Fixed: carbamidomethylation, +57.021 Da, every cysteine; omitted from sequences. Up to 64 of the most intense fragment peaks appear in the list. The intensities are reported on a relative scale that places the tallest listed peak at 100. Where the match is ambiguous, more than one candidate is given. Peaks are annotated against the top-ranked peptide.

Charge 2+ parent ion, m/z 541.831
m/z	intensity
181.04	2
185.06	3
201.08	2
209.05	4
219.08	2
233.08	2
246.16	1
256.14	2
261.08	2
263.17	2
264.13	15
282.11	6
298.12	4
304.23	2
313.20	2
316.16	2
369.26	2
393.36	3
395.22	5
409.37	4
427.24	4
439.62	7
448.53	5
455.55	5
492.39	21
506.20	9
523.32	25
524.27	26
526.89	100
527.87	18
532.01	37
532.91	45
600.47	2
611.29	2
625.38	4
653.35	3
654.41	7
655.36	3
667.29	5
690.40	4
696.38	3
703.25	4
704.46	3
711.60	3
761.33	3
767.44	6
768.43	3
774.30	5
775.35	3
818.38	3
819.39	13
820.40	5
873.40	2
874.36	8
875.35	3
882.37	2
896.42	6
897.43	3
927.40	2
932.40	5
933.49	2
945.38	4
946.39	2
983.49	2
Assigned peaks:
264.13 y2 +LK(+4.03)
654.41 y5 +K(+4.03)EE
767.44 y6 +L
896.42 y7 +E
983.49 y8 +S
492.39 y8++
690.40 b6
819.39 b7 +E
932.40 b8 +L
246.16 y2-H2O
298.12 b3-H2O
532.91 precursor-H2O++
655.36 y5 isotope
768.43 y6 isotope
820.40 b7 isotope
897.43 y7 isotope
933.49 b8 isotope
Call: VSELK(+4.03)EELK(+4.03)
Chance of being right: 99%
Mods: a SILAC label on K5 and a SILAC label on K9 | Formula: C47H75[2H]8N11O17 | Calculated mass: 1081.6471 Da | Intensity explained: 29% | Bonds covered: 7 of 8 | From protein: Heterogeneous nuclear ribonucleoprotein U (HNRNPU, Q00839) | Position in protein: 13-21 | Protein's organism: Homo sapiens | Observed mass: 1081.647 Da

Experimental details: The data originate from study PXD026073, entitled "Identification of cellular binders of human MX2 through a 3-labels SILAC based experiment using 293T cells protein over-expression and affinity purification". organism=Homo sapiens. SILAC-labelled 293T cells transfected with tagged constructs; streptavidin affinity purification; pooled samples on SDS-PAGE, in-gel trypsin digestion; nanoLC C18 reversed phase, Orbitrap Velos Pro, data-dependent Top20 CID. Sample details: strain: 293T; material: cell lysate; extract: streptavidin affinity purification. Proteins were cut into peptides with trypsin. Instrument = LTQ Orbitrap Velos. Low-resolution MS/MS; allow 0.5 m/z on fragment masses.